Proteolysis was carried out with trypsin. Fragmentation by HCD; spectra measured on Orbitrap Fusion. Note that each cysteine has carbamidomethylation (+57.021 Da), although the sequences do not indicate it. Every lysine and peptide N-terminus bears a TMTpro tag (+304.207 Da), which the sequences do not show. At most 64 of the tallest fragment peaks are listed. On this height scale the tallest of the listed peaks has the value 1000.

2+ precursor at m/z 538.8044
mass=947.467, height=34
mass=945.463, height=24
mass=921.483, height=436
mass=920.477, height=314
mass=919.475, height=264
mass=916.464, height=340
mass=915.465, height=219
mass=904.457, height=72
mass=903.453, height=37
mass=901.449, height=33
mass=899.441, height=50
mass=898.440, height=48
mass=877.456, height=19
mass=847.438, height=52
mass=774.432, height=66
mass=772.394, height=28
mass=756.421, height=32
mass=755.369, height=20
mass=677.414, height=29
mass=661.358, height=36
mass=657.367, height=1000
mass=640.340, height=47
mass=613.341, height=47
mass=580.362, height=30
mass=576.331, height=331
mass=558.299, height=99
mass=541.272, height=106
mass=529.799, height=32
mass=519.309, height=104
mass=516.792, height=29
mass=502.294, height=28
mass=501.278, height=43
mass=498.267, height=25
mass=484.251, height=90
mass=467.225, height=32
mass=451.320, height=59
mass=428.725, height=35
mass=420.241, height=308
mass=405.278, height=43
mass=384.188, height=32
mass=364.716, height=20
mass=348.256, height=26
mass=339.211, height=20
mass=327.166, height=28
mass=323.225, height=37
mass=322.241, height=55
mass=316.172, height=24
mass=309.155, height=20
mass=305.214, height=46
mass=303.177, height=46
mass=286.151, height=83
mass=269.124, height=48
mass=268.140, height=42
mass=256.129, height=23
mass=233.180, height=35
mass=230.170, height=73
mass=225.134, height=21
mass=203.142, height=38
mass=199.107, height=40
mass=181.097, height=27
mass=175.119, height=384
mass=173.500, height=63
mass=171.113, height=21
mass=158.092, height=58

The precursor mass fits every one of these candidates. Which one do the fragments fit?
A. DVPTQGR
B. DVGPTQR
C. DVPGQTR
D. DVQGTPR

Choice B, DVGPTQR.

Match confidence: 0.95
Peak labels: y1+ = 175.119, y2+ = 303.177, y4+ = 501.278, y5+ = 558.299, y6+ = 657.367, b1+ = 420.241, b2+ = 519.309, b3+ = 576.331, b5+ = 774.432, y1-NH3+ = 158.092, y2-NH3+ = 286.151, y4-NH3+ = 484.251, y5-NH3+ = 541.272, y6-NH3+ = 640.340, b5-H2O+ = 756.421, parent-H2O++ = 529.799, int. PT-CO = 171.113, int. PT-H2O = 181.097, int. PT = 199.107, int. GPT = 256.129, int. PTQ-H2O = 309.155, int. PTQ = 327.166, int. GPTQ = 384.188, intact tag = 305.214